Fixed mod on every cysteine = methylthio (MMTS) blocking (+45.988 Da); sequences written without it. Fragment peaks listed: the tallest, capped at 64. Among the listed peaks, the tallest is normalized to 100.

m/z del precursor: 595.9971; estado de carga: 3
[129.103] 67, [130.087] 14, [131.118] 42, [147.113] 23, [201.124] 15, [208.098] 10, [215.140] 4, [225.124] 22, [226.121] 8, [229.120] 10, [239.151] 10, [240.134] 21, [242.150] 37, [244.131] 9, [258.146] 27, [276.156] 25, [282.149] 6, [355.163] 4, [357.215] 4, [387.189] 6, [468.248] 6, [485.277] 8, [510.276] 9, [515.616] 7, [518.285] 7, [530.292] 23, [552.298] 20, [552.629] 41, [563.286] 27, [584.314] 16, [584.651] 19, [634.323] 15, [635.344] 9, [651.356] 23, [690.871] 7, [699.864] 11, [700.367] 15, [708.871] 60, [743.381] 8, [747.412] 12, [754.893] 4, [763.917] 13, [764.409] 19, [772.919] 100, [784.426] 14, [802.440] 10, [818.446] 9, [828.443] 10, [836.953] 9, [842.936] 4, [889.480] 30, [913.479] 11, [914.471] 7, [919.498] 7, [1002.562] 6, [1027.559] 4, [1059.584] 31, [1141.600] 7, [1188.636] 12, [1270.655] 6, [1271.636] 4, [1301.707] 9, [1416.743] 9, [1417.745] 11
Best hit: LQKDLEGLSQRLEEK
Confidence: high, 99%
Alternatives: nothing close
PTMs: none; Formula: C76H132N22O27; Calculated mass: 1784.9632 Da; Error: +3.5 ppm; Share of listed intensity explained: 68%; Taxon: Mus musculus
Marked peaks:
y1 +K 147.113
y2 +E 276.156
y4 +LE 518.285
y6 +QR 802.440
y7 +S 889.480
y8 +L 1002.562
y9 +G 1059.584
y9²⁺ 530.292
y10 +E 1188.636
y11 +L 1301.707
y11²⁺ 651.356
y12 +D 1416.743
y12²⁺ 708.871
y13²⁺ +K 772.919
y13³⁺ 515.616
y14²⁺ +Q 836.953
b2 +LQ 242.150
b4 +KD 485.277
b7 +LEG 784.426
y1-H2O 129.103
y1-NH3 130.087
y2-H2O 258.146
y3-H2O 387.189
y12-H2O²⁺ 699.864
y12-NH3²⁺ 700.367
y13-H2O²⁺ 763.917
y13-NH3²⁺ 764.409
y14-NH3²⁺ 828.443
b2-NH3 225.124
b4-NH3 468.248
b13-NH3²⁺ 747.412
int. LS 201.124
int. DL 229.120
int. KD 244.131
int. KDL 357.215
y12 iso1 1417.745

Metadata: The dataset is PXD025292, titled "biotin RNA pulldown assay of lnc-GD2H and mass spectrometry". The biological source of the sample is Mus musculus. The sample: strain: C2C12; material: myoblast cell protein extract; treatment: biotinylated lnc-GD2H RNA pulldown; extract: streptavidin RNA pulldown, excised gel band. The proteins were cleaved with trypsin. Source instrument: Q Exactive.